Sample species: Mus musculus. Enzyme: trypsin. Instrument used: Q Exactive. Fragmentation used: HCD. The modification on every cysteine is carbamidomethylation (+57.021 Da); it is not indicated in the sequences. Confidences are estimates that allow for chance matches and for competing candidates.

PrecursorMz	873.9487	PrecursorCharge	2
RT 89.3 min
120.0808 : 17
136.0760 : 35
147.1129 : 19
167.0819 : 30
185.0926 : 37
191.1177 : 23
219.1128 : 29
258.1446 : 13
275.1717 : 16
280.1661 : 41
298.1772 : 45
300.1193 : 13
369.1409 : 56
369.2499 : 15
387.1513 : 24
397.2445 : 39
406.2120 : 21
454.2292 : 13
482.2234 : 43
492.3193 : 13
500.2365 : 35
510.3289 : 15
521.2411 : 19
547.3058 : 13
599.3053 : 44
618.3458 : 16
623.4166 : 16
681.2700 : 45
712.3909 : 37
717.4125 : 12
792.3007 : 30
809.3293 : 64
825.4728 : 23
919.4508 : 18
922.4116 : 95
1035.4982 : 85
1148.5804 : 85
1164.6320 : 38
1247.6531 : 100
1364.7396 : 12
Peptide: SDPSIVLLLQCDMQK, probability 98%
PTMs: only the fixed ones
Error: +7.8 ppm
Share of listed intensity explained: 81%
Cleavages seen: 12 of 14
Neutral mass: 1745.883 Da
Stretches of unproven order: S1-P3
Assignments: y10 (1247.6531) | y7 (922.4116) | y9 (1148.5804) | y8 (1035.4982) | y6 (809.3293) | b4-H2O (369.1409) | internal PSI (298.1772) | y5 (681.2700) | b6 (599.3053) | b5-H2O (482.2234) | internal PSI-H2O (280.1661) | internal PSIV (397.2445) | b7 (712.3909) | internal PS (185.0926) | b5 (500.2365) | y6-NH3 (792.3007) | internal PS-H2O (167.0819) | b4 (387.1513) | b8 (825.4728) | y3 (406.2120) | y4 (521.2411) | y1 (147.1129) | y2 (275.1717) | internal PSIVLL (623.4166) | internal PSIVL (510.3289) | y2-NH3 (258.1446) | b3 (300.1193)